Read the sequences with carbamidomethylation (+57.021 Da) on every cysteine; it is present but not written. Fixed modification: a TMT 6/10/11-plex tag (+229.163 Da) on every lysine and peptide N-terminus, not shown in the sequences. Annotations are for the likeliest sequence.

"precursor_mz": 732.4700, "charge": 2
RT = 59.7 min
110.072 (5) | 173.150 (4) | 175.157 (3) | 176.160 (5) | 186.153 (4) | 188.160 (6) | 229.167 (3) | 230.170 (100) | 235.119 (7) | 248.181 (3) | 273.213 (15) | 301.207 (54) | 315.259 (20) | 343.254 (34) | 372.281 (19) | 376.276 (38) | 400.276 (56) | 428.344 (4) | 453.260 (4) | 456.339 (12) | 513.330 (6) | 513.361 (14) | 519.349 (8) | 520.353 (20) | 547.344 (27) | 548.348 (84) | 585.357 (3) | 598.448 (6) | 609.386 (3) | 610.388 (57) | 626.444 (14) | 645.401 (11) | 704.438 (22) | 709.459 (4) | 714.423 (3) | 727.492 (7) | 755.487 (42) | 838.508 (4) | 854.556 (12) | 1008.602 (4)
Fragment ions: tag ion at 230.170 | y3 at 610.388 | b5 at 755.487 | y1 at 376.276 | b1 at 343.254 | a1 at 315.259 | b3 at 513.361 | b4 at 626.444 | b6 at 854.556 | b2 at 456.339 | a5 at 727.492 | y2 at 513.330 | a4 at 598.448 | imm. H at 110.072 | y7 at 1008.602 | a2 at 428.344 | y4 at 709.459
Peptide: LIGIEVPHK, probability 0.90
Formula: C63[13C]8H120N14[15N]2O16 | Precursor error: -1.6 ppm | Cleavages seen: 8 of 8 | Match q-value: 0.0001 | Protein match: Sarcalumenin (Srl, Q7TQ48) | Organism: Mus musculus

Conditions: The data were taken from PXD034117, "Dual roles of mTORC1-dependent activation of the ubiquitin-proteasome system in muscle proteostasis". Derived from Mus musculus. Experimental condition: material: skeletal muscle. Enzymatic digestion was performed using trypsin. What were the spectra measured on? Q Exactive HF.